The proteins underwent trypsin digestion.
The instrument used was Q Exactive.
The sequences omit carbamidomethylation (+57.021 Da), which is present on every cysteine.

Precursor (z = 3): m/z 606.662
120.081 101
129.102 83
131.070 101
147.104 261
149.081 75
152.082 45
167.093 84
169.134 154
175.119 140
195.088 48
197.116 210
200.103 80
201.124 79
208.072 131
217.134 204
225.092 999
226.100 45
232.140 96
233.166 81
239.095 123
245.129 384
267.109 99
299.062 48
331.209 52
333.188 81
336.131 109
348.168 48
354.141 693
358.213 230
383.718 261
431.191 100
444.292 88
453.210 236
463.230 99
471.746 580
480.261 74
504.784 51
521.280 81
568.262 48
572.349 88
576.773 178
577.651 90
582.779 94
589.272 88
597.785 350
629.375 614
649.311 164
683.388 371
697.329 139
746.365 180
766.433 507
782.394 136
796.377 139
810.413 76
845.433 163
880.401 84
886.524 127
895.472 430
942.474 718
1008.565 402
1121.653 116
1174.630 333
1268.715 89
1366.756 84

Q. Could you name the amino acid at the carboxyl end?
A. It is arginine (R).

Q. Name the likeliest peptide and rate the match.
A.
#1 SHEVPFILEHGQIVGR - near certain

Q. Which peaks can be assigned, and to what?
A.
imm. F	120.08
y(1)	175.12
y(2)	232.14
y(3)	331.21
b(3)-H2O	336.13
b(3)	354.14
int PFI	358.21
y(7)++	383.72
y(4)	444.29
b(4)	453.21
int HEVP	463.23
y(9)++	504.78
y(5)	572.35
y(15)+++	577.65
y(6)	629.38
y(12)++	683.39
b(6)	697.33
y(7)	766.43
b(7)	810.41
y(8)	895.47
y(9)	1008.57
y(10)	1121.65
y(11)	1268.72